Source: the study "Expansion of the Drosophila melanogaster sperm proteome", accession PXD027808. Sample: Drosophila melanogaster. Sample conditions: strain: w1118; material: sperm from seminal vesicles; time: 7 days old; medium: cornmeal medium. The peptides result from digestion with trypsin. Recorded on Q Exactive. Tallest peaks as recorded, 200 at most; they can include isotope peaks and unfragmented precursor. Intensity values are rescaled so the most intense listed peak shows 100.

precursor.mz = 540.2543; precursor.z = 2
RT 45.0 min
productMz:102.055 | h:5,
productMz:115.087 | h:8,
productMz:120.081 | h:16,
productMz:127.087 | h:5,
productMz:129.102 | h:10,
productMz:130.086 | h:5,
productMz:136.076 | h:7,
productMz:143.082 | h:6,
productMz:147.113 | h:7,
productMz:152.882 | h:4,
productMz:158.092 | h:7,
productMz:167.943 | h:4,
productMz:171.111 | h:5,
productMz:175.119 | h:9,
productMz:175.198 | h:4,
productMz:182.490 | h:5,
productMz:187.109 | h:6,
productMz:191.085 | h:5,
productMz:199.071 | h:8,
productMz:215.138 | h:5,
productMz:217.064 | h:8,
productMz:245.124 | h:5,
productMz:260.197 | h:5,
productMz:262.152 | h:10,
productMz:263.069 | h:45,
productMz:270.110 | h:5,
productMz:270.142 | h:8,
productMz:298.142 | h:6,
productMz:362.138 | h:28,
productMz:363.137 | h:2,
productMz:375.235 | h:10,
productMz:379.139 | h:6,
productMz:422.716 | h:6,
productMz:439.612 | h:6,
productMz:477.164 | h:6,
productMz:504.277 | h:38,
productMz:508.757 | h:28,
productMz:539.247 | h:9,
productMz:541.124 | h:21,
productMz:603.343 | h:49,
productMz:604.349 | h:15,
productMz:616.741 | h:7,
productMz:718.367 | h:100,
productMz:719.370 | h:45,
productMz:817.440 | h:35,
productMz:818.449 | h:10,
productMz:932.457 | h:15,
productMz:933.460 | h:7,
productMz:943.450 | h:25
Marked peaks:
102.055 imm(E)
158.092 y1-17
175.119 y1
199.071 b2-64
245.124 y2-17
262.152 y2
263.069 b2
298.142 b3-64
362.138 b3
375.235 y3
477.164 b4
504.277 y4
603.343 y5
604.349 y5 isotope
718.367 y6
719.370 y6 isotope
817.440 y7
818.449 y7 isotope
932.457 y8
933.460 y8 isotope
Putative peptide: M[+15.9949]DVDVEISR [secure]
Molecular formula: C43H74N12O18S
Monoisotopic mass: 1078.4965 Da
Mass error: -2.2 ppm
Explained intensity: 66%
Bond coverage: 8 of 8
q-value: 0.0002
Organism: Drosophila melanogaster
Order taken from the database: none